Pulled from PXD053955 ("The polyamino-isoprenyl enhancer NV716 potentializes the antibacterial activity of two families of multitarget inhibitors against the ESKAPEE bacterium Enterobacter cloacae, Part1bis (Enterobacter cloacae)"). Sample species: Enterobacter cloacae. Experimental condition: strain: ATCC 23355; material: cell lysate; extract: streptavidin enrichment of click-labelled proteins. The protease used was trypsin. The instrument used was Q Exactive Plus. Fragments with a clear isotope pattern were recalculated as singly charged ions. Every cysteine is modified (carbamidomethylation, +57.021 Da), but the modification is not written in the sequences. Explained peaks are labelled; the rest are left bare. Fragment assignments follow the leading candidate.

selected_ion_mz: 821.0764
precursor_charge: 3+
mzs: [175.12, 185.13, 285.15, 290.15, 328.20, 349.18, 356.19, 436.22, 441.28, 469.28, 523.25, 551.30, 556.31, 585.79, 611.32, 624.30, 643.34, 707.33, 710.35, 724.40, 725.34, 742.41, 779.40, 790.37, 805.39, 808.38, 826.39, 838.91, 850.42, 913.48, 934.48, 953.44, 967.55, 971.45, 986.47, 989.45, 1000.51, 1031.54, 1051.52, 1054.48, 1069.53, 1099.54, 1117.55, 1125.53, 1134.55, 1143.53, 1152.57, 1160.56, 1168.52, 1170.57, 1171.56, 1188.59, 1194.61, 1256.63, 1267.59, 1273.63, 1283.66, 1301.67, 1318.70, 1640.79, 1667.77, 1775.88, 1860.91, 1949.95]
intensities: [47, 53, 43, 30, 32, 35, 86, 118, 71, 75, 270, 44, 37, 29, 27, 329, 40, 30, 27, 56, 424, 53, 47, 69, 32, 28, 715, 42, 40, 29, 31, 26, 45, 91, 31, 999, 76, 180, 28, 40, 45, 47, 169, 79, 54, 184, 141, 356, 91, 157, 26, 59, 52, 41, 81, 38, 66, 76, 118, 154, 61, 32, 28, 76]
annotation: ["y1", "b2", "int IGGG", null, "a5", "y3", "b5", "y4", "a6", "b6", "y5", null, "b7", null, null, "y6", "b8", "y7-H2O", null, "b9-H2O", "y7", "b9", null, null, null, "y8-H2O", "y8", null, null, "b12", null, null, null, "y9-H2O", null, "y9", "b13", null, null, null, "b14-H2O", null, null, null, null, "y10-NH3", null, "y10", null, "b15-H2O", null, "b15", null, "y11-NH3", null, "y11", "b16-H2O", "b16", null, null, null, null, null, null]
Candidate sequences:
1. AIGGGLSSVGGGSSTIK(+43.01)YTTTSSSSR - high
PTMs: carbamylation on K17 | Calculated mass: 2460.2092 Da | Precursor error: -0.8 ppm | Matched intensity: 71% | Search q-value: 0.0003 | Organism: Homo sapiens | Precursor neutral mass: 2460.207 Da